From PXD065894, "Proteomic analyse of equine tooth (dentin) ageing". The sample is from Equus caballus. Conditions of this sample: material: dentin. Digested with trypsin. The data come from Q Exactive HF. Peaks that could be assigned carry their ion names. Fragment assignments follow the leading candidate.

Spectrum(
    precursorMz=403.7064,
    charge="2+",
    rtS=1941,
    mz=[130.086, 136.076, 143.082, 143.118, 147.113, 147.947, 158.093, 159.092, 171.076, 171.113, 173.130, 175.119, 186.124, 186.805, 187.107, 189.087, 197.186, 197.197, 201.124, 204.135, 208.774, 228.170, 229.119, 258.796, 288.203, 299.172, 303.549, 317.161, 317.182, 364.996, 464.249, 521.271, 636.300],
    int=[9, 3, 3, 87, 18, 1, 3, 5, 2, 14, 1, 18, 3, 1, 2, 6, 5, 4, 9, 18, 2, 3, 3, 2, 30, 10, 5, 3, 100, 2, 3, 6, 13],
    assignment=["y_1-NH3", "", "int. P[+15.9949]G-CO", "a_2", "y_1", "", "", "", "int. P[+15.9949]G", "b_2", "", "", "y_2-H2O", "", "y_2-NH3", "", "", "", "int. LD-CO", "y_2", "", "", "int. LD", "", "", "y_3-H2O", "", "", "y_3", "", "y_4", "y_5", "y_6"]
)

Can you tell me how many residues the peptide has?
A total of 8 residues.

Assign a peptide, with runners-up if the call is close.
{"GLDGFP[+15.9949]GK": "very likely"}

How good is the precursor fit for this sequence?
The m/z should be 403.7058 in theory, so the error is +1.5 ppm.